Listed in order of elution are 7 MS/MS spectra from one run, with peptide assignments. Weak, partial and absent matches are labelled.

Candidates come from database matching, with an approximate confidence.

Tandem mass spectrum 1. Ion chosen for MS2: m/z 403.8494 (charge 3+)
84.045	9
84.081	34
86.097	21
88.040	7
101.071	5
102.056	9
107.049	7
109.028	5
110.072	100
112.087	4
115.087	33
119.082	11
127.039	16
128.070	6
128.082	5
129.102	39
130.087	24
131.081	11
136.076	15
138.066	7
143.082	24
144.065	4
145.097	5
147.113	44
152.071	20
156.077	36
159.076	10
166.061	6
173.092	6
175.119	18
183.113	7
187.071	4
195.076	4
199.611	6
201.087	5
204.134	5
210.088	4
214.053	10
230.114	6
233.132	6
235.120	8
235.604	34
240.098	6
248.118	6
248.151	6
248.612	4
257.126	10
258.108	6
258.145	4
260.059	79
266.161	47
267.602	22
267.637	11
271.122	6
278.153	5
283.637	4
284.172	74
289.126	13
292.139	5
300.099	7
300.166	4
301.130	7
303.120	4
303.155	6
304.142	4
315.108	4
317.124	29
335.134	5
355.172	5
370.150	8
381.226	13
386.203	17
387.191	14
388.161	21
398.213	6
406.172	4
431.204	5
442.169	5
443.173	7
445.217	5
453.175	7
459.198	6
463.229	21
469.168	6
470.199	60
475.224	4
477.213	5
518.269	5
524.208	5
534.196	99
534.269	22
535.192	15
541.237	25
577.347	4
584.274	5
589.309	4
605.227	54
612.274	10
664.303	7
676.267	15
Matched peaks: y1 +K = 147.11; y2 +H(+15.99) = 300.17; y3 +Y = 463.23; y4 +A = 534.27; y4^2+ = 267.64; y5^2+ +A = 303.16; b2 +M(+15.99)R = 304.14; b3^2+ +D = 210.09; b4 +D = 534.20; b4^2+ = 267.60; b5 +A = 605.23; b5^2+ = 303.12; b6 +A = 676.27; y1-H2O = 129.10; y1-NH3 = 130.09; y3-H2O = 445.22; b3-CH4SO = 355.17; b3-H2O^2+ = 201.09; b4-CH4SO = 470.20; b5-CH4SO = 541.24; b6-CH4SO = 612.27; int DAA = 258.11; int AYH(+15.99) = 388.16; int AAYH(+15.99) = 459.20; imm. K-NH3 = 84.08; imm. D = 88.04; imm. H = 110.07; imm. R-NH3 = 112.09; imm. Y = 136.08
Top candidate: M(+15.99)RDDAAAYH(+15.99)K, 0.25

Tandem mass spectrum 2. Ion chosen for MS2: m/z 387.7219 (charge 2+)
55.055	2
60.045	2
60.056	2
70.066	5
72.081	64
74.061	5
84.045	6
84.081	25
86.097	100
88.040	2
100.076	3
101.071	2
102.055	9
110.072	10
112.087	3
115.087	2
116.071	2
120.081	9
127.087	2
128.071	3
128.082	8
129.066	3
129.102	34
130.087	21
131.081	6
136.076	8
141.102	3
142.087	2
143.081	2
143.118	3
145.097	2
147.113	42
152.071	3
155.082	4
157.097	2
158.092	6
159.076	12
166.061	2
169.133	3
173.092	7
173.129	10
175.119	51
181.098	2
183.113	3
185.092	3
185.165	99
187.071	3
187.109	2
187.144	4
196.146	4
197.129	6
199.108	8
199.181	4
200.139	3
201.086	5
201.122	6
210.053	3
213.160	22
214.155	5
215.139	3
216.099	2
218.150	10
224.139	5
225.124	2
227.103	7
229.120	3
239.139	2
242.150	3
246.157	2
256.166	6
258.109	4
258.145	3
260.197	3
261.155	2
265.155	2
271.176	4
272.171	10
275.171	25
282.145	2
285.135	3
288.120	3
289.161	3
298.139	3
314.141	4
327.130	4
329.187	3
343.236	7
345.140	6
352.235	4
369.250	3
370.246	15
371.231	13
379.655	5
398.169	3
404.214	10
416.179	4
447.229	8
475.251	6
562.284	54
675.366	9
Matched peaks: y1 +K = 147.11; y2 +A = 218.15; y3 +G = 275.17; y4 +E = 404.21; y5 +A = 475.25; y6 +S = 562.28; y7 +I = 675.37; b2 +VI = 213.16; b4 +SA = 371.23; y1-H2O = 129.10; y1-NH3 = 130.09; y2-H2O = 200.14; y2-NH3 = 201.12; y3-NH3 = 258.15; a2 = 185.17; a4 = 343.24; int GA-CO = 101.07; int GA = 129.07; int SA-CO = 131.08; int SA = 159.08; int AE-CO = 173.09; int EG = 187.07; int AE = 201.09; int AEG = 258.11; int SAE = 288.12; int SAEG = 345.14; imm. S = 60.05; imm. V = 72.08; imm. E-H2O = 84.05; imm. K-NH3 = 84.08; imm. L/I = 86.10; imm. E = 102.06
Top candidate: VISAEGAK, 0.99
Elemental formula: C33H59N9O12
Precursor error: +1.2 ppm
Explained intensity: 65%

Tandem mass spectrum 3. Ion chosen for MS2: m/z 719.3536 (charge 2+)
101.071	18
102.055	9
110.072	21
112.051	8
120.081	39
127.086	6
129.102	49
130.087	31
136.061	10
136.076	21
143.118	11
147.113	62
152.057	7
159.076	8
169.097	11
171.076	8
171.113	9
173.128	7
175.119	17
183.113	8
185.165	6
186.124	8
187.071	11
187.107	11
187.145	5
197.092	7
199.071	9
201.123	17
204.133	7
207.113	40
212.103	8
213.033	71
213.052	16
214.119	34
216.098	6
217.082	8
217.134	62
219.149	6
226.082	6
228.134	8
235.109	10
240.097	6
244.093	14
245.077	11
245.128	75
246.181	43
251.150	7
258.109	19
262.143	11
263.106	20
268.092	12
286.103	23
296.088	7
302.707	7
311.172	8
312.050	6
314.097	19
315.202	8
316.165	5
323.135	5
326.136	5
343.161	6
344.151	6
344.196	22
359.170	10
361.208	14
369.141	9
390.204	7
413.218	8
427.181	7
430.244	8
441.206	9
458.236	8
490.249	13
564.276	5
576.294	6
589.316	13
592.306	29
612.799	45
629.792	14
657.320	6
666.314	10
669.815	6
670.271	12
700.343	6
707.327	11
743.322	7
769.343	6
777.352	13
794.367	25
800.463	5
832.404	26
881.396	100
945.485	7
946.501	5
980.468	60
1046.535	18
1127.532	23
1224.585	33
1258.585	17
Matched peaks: y1 +R = 175.12; y5 = 592.31; y6 +D = 707.33; y7 +S = 794.37; y8 +S = 881.40; y8^2+ = 441.21; y9 +V = 980.47; y10 +F = 1127.53; y10^2+ = 564.28; y11 +P = 1224.59; y11^2+ = 612.80; y12^2+ +N = 669.82; b2 +VN = 214.12; b3 +P = 311.17; b4 +F = 458.24; y2-NH3 = 245.13; y3-H2O = 430.24; y7-NH3 = 777.35; b2-NH3 = 197.09; a2 = 186.12; int PFV = 344.20; int NPF = 359.17; imm. F = 120.08
Top candidate: VNPFVSSDSGK(+58.01)SR, 0.70

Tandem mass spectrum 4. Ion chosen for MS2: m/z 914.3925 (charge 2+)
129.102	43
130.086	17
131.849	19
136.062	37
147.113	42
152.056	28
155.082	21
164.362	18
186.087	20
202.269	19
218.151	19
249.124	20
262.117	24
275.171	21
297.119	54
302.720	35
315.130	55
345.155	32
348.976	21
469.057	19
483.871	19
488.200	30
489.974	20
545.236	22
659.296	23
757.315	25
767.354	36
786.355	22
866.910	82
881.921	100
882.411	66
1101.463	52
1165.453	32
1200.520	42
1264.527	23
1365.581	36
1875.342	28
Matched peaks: y1 +K = 147.11; y2 +Q = 275.17; y10 = 1165.45; y11 +V = 1264.53; y12 +T = 1365.58; b3 +EAN = 315.13; y1-H2O = 129.10; y1-NH3 = 130.09; y10-CH4SO = 1101.46; b3-H2O = 297.12; b5-H2O = 545.24
Top candidate: EANFTVSSM(+15.99)HGDMEQK isolated at M+1, 0.50; or EANFTVSSMHGDM(+15.99)EQK isolated at M+1, 0.35
The fragments leave the site open.

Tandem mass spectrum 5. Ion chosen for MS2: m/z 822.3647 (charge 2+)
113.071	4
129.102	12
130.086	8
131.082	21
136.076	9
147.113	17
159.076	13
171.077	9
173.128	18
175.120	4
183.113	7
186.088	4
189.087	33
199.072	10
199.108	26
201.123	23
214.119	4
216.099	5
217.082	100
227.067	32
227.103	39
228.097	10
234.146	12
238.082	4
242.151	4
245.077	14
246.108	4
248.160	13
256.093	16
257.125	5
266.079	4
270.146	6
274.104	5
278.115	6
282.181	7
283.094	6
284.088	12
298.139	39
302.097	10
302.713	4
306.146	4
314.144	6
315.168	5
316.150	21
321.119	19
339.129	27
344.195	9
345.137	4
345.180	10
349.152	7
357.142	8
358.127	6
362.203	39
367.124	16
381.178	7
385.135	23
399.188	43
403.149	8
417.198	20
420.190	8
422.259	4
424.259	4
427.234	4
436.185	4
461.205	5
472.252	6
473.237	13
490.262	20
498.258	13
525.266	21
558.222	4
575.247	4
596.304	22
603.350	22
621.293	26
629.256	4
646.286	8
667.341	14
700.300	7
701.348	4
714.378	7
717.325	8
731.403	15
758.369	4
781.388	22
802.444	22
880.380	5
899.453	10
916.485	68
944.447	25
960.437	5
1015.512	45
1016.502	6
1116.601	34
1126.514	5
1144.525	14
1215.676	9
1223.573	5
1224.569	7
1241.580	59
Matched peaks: y1 +K = 147.11; y2 +T = 248.16; y3 +N = 362.20; y4 +Y = 525.27; y5 +A = 596.30; y6 +A = 667.34; y7 +N = 781.39; y8 +Y = 944.45; y10 +EA = 1144.53; y11 +P = 1241.58; y11^2+ = 621.29; b2 +ED = 245.08; b3 +G = 302.10; b4 +T = 403.15; y1-H2O = 129.10; y1-NH3 = 130.09; y3-H2O = 344.20; y3-NH3 = 345.18; y10-H2O = 1126.51; y11-H2O = 1223.57; b2-H2O = 227.07; b3-H2O = 284.09; b4-H2O = 385.14; a2 = 217.08; a3 = 274.10; int NAA = 257.13; int PEA = 298.14; int AAY = 306.15; int AYN = 349.15; int TPEA = 399.19; int AYNA = 420.19; int PEAY = 461.21; int PEAYN = 575.25; int PEAYNA = 646.29; imm. Y = 136.08; y11-H2O M+1 = 1224.57
Top candidate: EDGTPEAYNAAYNTK, 0.99
Elemental formula: C70H102N18O28
Precursor error: +2.3 ppm
Explained intensity: 46%

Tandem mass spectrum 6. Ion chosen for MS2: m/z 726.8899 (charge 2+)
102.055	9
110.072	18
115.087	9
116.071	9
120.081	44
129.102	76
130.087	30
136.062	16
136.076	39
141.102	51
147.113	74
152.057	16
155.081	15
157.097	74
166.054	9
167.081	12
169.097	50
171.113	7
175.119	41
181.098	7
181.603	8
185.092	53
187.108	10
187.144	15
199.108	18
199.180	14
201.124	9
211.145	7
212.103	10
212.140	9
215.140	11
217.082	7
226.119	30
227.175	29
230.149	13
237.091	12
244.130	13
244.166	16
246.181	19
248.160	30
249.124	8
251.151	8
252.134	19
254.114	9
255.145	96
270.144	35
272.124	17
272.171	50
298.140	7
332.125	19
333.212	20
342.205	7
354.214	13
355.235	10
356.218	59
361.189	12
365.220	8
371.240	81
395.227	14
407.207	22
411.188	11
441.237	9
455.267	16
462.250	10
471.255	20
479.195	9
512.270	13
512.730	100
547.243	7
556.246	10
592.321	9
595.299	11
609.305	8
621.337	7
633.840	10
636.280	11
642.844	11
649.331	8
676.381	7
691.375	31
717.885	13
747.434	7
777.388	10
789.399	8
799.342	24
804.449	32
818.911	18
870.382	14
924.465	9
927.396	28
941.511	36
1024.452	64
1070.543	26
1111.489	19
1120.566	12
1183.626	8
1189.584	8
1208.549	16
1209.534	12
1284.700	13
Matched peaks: y1 +K = 147.11; y2 +V = 246.18; y3 +S = 333.21; y4 +E = 462.25; y6 +TL = 676.38; y7 +A = 747.43; y8 +G = 804.45; y9 +H = 941.51; y9^2+ = 471.26; y10 +E = 1070.54; y11 +I = 1183.63; y11^2+ = 592.32; y12^2+ +T = 642.84; y13^2+ +P = 691.38; b2 +AP = 169.10; b3 +T = 270.14; b5 +IE = 512.27; b6 +H = 649.33; b8 +GA = 777.39; b11 +TLE = 1120.57; y1-H2O = 129.10; y1-NH3 = 130.09; y9-NH3 = 924.47; y12-H2O^2+ = 633.84; b3-H2O = 252.13; b4-H2O = 365.22; b12-H2O = 1189.58; b12-H2O^2+ = 595.30; a2 = 141.10; a6 = 621.34; precursor-H2O^2+ = 717.89; int PTIE = 441.24; imm. E = 102.06; imm. H = 110.07
Top candidate: APTIEHGATLESVK, 0.99
Elemental formula: C63H105N17O22
Precursor error: +2.2 ppm
Explained intensity: 33%

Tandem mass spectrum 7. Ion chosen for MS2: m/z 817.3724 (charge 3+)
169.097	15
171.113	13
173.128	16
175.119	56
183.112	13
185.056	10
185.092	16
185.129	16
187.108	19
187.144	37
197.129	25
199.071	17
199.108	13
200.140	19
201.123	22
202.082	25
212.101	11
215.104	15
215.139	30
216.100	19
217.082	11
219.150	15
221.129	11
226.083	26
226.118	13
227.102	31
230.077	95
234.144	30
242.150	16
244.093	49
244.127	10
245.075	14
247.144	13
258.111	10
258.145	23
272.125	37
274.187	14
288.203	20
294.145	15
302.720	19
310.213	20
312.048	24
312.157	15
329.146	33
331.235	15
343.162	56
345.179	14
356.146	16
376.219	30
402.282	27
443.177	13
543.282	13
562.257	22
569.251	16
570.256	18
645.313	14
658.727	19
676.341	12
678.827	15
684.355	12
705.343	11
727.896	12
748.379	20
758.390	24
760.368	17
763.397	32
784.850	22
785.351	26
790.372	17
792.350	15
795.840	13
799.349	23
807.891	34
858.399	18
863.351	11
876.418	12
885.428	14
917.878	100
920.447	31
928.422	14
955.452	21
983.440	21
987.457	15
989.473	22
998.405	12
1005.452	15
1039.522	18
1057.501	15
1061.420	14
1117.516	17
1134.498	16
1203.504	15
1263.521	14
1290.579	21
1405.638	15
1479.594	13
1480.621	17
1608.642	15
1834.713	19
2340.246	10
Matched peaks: y3 +VRK = 402.28; y7 = 876.42; y8 +E = 1005.45; y9 +E = 1134.50; y10 +E = 1263.52; y12 +SE = 1479.59; y13 +E = 1608.64; y15 +PE = 1834.71; y15^2+ = 917.88; y18^2+ +ASE = 1061.42; b2 +LT = 215.14; b10 = 1057.50; y7-H2O = 858.40; y8-H2O = 987.46; y13-H2O^2+ = 795.84; b2-H2O = 197.13; b3-H2O = 310.21; a2 = 187.14; int EPE = 356.15; int SEPE = 443.18
Top candidate: LTLASEPEESEEEEDDEDVRK isolated at M+1, 0.90
Elemental formula: C99H157N25O47
Explained intensity: 22%

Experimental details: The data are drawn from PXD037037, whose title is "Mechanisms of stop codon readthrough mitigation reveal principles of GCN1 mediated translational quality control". Species listed for the study: Caenorhabditis elegans and Homo sapiens. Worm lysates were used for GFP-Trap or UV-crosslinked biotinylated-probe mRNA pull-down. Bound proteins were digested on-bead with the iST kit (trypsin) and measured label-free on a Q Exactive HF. The protease here was trypsin. Spectra were acquired by HCD fragmentation; the instrument was Q Exactive HF.